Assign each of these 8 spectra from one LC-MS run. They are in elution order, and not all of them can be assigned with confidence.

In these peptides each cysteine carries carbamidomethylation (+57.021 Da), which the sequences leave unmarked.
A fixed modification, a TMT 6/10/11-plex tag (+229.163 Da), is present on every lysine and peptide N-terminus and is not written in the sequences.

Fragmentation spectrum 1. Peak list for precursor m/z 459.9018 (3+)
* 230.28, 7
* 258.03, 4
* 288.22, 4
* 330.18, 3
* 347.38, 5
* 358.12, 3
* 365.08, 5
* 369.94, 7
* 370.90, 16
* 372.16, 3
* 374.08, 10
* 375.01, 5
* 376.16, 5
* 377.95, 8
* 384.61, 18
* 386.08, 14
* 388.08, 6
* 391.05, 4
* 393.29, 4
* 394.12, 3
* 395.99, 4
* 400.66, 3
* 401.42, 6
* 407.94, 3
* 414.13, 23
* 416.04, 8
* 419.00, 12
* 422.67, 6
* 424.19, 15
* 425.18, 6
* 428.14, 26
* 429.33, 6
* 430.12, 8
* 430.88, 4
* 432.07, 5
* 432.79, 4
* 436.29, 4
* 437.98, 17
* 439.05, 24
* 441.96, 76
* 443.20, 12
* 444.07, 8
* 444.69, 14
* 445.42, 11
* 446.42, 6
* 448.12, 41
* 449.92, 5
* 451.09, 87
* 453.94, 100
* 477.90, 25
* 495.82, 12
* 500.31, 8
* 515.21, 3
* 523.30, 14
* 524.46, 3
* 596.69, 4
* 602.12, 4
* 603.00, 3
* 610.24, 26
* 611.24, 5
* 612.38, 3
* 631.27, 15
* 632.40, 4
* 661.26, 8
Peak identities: none
Sequence: no peptide assigned

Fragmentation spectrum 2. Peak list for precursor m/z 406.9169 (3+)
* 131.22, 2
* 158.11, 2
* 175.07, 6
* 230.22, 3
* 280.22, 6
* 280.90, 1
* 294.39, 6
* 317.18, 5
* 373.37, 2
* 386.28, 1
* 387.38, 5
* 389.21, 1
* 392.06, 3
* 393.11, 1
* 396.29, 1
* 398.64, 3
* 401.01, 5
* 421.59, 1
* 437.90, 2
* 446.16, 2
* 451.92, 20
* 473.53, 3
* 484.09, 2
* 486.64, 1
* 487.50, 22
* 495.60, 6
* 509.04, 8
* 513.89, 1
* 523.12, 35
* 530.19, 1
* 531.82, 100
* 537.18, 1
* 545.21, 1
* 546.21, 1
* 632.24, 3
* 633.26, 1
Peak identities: none
Sequence: unidentified

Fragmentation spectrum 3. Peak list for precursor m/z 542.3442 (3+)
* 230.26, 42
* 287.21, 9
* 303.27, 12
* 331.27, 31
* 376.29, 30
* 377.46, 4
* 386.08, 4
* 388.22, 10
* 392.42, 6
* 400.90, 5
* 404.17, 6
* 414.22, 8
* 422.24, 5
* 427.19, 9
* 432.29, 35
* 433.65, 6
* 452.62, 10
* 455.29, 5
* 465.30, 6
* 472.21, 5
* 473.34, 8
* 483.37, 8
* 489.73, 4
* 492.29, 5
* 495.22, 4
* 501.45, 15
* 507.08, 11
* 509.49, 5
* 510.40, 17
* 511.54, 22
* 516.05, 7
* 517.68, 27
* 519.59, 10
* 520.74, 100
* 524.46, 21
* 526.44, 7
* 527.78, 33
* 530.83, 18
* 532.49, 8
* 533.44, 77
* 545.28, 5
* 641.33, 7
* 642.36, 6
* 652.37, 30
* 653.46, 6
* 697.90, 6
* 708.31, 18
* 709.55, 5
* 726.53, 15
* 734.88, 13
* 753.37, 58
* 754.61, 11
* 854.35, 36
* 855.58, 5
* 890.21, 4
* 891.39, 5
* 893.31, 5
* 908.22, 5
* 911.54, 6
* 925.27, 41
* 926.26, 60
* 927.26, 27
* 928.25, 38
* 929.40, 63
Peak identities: none
Sequence: no confident match

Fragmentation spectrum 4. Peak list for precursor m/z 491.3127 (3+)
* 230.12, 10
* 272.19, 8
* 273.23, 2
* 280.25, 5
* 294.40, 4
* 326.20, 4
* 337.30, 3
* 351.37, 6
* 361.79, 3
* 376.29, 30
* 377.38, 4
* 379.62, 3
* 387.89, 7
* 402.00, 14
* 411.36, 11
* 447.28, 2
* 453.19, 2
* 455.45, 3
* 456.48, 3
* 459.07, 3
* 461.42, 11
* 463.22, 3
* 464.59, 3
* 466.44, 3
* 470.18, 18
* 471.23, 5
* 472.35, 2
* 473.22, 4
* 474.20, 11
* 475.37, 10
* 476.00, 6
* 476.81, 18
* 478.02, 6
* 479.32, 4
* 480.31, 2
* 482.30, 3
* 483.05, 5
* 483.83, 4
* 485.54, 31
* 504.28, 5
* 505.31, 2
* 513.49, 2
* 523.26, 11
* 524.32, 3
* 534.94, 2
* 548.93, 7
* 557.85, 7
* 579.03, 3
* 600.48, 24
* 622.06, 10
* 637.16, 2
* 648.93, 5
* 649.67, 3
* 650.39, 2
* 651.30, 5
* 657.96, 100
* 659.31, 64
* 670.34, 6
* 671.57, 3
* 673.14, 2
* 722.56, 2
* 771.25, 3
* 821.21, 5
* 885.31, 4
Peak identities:
376.29 → y1 +K
473.22 → y2 +P
485.54 → p-18^3
377.38 → y1 M+1
Sequence: KNPSNPK, tentative

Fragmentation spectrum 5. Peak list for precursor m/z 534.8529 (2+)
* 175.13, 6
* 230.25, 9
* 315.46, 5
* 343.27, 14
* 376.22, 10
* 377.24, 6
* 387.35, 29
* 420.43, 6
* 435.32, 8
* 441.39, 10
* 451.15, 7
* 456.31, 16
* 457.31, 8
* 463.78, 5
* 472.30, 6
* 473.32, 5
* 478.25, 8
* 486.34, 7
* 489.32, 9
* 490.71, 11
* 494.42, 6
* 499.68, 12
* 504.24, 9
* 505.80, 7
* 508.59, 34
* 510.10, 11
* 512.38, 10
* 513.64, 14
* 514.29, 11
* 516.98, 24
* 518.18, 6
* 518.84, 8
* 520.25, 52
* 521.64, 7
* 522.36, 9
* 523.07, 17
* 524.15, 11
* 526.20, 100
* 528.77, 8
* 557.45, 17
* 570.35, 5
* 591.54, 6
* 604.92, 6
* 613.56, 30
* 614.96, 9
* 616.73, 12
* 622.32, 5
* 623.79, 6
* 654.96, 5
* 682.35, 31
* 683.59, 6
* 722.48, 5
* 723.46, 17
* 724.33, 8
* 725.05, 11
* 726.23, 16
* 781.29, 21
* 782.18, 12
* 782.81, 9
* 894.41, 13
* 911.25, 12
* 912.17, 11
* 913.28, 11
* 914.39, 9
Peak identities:
175.13 → y1 +R
387.35 → y3 +VL
613.56 → y5 +PE
726.23 → y6 +L
343.27 → b1 +L
456.31 → b2 +L
682.35 → b4 +PE
781.29 → b5 +V
894.41 → b6 +L
526.20 → p-18^2
782.18 → b5 M+1
Sequence: LLPEVLR, tentative

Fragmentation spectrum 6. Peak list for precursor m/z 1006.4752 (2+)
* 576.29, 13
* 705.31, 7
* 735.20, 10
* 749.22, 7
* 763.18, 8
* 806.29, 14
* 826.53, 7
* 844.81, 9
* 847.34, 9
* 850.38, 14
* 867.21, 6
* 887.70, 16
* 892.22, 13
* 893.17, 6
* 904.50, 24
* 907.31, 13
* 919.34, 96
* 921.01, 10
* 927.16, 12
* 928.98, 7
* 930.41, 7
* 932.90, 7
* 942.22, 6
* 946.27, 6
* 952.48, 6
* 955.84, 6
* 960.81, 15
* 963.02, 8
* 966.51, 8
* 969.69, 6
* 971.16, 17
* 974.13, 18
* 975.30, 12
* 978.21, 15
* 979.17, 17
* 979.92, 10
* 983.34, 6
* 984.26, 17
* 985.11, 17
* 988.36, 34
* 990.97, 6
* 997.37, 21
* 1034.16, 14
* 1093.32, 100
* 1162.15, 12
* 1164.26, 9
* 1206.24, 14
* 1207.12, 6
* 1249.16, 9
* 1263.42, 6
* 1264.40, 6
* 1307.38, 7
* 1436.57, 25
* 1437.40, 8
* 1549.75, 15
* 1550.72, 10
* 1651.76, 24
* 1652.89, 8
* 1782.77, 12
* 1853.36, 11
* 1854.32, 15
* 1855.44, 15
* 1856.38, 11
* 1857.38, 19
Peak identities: none
Sequence: no confident match

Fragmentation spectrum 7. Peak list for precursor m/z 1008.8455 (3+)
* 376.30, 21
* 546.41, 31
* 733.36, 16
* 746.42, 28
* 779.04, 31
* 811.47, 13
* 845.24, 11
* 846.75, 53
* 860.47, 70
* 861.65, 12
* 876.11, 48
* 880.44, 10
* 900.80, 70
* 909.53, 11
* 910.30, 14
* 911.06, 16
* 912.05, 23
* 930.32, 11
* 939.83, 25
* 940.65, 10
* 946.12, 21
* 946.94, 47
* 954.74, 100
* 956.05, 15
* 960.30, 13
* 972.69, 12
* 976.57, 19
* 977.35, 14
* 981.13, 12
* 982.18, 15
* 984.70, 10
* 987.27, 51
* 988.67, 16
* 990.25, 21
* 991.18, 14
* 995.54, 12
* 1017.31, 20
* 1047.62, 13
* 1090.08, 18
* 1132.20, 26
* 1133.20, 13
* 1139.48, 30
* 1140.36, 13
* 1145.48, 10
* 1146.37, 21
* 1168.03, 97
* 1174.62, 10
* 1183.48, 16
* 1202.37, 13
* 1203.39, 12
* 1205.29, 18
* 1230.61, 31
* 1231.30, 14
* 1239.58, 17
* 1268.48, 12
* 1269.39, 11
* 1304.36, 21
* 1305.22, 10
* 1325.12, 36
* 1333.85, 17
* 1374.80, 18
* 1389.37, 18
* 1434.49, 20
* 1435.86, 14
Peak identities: none
Sequence: unidentified

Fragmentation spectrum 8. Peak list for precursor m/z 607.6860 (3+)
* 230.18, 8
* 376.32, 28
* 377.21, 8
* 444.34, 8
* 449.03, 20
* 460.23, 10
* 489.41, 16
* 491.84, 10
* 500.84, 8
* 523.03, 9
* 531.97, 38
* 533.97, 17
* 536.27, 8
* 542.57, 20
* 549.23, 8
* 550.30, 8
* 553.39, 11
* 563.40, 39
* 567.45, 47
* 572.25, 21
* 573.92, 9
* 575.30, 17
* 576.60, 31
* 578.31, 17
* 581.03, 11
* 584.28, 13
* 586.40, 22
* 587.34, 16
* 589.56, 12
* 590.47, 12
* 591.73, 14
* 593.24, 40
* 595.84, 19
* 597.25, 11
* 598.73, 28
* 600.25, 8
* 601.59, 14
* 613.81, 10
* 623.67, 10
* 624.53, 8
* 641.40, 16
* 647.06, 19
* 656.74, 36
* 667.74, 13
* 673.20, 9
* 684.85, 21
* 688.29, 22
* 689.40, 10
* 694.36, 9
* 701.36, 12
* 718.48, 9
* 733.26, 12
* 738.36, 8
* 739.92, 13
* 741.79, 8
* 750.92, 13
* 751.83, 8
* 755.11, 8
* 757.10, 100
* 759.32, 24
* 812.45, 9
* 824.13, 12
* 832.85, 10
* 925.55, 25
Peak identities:
575.30 → y5
688.29 → y6 +I
759.32 → y7 +A
449.03 → y8^2 +H
533.97 → y10^2 +GL
739.92 → y14^2
812.45 → b6
925.55 → b7 +L
531.97 → b8^2 +H
567.45 → b9^2 +A
824.13 → b14^2
689.40 → y6 M+1
Sequence: LPSVEGLHAIVVSDR, good
Chemical formula: C78[13C]4H138N21[15N]O24; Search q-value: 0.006

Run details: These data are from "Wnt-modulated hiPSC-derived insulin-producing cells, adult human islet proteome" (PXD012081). Source species: Homo sapiens. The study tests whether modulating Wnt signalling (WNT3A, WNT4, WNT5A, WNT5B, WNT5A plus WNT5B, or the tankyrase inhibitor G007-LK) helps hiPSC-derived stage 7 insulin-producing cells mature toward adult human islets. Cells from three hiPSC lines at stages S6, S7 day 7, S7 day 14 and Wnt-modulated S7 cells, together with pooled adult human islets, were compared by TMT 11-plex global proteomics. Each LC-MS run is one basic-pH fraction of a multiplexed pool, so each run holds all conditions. Recorded for this sample: run type: fraction series; material: hiPSC-derived pancreatic endocrine cells and adult pancreatic islets (mixed in TMT pool); extract: basic pH reversed-phase peptide fraction. Protease for the digest: trypsin. The instrument was Orbitrap Fusion, and the fragmentation method was CID. Fragments were measured at unit resolution, so match them within 0.5 m/z.